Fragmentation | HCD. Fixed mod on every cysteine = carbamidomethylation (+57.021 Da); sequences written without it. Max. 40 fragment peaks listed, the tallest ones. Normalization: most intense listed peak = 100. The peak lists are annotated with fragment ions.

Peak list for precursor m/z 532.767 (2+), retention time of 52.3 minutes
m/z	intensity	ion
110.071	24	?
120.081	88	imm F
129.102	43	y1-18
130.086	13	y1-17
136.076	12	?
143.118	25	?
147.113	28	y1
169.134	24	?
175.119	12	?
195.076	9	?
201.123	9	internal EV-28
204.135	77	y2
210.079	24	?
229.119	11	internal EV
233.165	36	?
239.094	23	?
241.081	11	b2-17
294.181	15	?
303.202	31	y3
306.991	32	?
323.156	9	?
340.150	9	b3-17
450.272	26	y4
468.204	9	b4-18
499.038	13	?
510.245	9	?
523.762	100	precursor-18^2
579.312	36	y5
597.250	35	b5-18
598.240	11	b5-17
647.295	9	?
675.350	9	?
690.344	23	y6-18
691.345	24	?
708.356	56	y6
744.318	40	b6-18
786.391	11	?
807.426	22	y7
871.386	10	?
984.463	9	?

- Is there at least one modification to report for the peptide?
  No, there is none to report.

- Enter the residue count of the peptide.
  Number of residues: 9.

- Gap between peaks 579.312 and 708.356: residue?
  A gap of 129.044 fits glutamate (E), residue mass 129.043.

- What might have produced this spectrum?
  QEVEEFVGK (very strong)

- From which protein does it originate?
  BAG family molecular chaperone regulator 4 (BAG4, O95429), residues 395 to 403.

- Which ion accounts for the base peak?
  That peak, m/z 523.762, is precursor-18^2: the whole peptide after loss of water.